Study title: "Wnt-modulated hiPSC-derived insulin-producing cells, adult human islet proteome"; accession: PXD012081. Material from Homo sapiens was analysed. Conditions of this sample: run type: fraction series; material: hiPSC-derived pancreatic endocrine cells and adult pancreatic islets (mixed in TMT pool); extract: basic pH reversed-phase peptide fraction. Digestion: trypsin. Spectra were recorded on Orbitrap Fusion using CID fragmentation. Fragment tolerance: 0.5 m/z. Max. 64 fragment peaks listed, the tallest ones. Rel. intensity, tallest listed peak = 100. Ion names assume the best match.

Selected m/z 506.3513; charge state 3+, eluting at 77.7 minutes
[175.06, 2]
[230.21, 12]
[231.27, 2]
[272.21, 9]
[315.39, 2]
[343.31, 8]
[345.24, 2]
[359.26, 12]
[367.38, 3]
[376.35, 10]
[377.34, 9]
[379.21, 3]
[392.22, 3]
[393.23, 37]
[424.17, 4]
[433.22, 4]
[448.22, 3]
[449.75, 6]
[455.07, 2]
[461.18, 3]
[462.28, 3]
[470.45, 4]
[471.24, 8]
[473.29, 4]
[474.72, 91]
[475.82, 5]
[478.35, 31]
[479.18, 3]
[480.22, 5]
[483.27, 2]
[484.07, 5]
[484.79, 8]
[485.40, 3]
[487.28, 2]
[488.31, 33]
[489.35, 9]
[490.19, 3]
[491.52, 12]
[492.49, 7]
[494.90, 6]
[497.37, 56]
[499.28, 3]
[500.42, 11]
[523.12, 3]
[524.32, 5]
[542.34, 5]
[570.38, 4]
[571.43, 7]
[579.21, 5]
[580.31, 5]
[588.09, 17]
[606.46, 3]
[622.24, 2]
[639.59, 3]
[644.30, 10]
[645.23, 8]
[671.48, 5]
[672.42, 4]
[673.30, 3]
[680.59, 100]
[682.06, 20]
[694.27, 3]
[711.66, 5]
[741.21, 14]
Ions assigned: y1 +K[+229.1629] = 376.35, y4 2+ +TLK[+229.1629] = 474.72, y6 2+ +QV = 588.09, b1 +[+229.1629]-L = 343.31, b3 +QV = 570.38, b4 +T = 671.48, b5 2+ +L = 393.23, y1-NH3 = 359.26, precursor-H2O 3+ = 500.42
Candidates: {"[+229.1629]-LQVTLK[+229.1629]K[+229.1629]": 0.80, "[+229.1629]-LQVTIK[+229.1629]K[+229.1629]": 0.15}
Leucine and isoleucine cannot be told apart here.
Neutral mass: 1516.032 Da